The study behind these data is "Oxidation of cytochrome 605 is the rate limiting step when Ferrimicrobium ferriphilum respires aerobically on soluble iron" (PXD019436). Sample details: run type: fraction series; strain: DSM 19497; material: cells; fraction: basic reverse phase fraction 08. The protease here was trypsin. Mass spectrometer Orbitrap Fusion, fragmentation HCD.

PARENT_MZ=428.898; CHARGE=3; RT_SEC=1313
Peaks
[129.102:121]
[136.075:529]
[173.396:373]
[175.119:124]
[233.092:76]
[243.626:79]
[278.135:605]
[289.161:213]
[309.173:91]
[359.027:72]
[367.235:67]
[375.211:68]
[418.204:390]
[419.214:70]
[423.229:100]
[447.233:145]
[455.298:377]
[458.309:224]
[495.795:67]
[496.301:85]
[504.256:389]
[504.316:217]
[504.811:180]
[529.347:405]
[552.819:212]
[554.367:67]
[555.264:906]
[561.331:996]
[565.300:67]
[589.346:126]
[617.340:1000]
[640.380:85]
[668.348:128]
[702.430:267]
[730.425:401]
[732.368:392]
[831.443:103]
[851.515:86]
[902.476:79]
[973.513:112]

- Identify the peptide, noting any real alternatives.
  RFAELIHENR [high, 99%]

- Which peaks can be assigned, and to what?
  y1+ at 175.12 | y2+ at 289.16 | y3+ at 418.20 | y4+ at 555.26 | y4++ at 278.14 | y5+ at 668.35 | b3+ at 375.21 | b4+ at 504.26 | b5+ at 617.34 | b5++ at 309.17 | b6+ at 730.43 | b4-H2O++ at 243.63 | a5+ at 589.35 | a6+ at 702.43

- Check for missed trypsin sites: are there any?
  1 left uncut: after R1.